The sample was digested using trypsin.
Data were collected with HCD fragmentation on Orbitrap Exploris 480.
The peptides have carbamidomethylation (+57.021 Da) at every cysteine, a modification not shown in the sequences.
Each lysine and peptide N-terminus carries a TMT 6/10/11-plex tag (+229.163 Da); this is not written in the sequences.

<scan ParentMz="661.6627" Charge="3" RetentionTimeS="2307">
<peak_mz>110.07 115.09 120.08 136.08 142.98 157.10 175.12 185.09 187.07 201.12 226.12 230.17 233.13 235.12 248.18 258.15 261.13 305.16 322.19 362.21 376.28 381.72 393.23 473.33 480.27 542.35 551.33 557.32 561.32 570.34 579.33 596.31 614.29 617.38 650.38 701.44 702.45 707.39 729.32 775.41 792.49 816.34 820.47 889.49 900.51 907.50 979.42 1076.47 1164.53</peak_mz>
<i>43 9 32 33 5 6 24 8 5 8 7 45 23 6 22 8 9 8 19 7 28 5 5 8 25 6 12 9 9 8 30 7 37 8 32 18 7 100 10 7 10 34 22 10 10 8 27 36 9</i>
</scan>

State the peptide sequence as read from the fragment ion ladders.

The neutral mass is 1981.966 Da for the 3+ precursor at m/z 661.6627.

y fragments, read from the C-terminus, starting with one water and one proton (19.018):
y1 175.12: +156.10 = R
y2 322.19: +147.07 = F
y4 614.29: +292.10 = a mass that would fit E + Y
y5 729.32: +115.03 = D
y6 816.34: +87.02 = S
y7 979.42: +163.08 = Y
y8 1076.47: +97.05 = P
From the last y ion up to MH+: 906.50 = an unread stretch

The b series goes from the N-terminus, and its starting value is a proton (1.007):
b1 393.23: +392.22 = Y with the terminal +229.16
b2 480.27: +87.04 = S
b3 579.33: +99.06 = V
b4 650.38: +71.05 = A
b5 707.39: +57.01 = G
b6 820.47: +113.08 = L/I
b7 907.50: +87.03 = S

Together the steps give YSVAGLSPYSD[gap 292.10]FR, with each open stretch written as its mass. Read L as L or I.

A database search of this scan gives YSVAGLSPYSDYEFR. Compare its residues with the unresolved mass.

- YE: calculated 292.106, observed 292.10
Total: 1981.962 Da calculated, 1981.966 Da from the precursor.

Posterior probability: 99%
Fragment ions: 707.39 -> b5 | 230.17 -> cleaved tag | 614.29 -> y4 | 1076.47 -> y8 | 816.34 -> y6 | 136.08 -> imm. Y | 120.08 -> imm. F | 650.38 -> b4 | 579.33 -> b3 | 979.42 -> y7 | 480.27 -> b2 | 175.12 -> y1 | 233.13 -> internal-PY-28 | 820.47 -> b6 | 322.19 -> y2 | 551.33 -> a3 | 792.49 -> a6 | 729.32 -> y5 | 889.49 -> b7-18 | 561.32 -> b3-18 | 261.13 -> internal-PY | 907.50 -> b7 | 201.12 -> internal-LS | 185.09 -> internal-SP | 258.15 -> internal-SVA | 305.16 -> y2-17 | 226.12 -> y3^2+ | 157.10 -> internal-SP-28 | 393.23 -> b1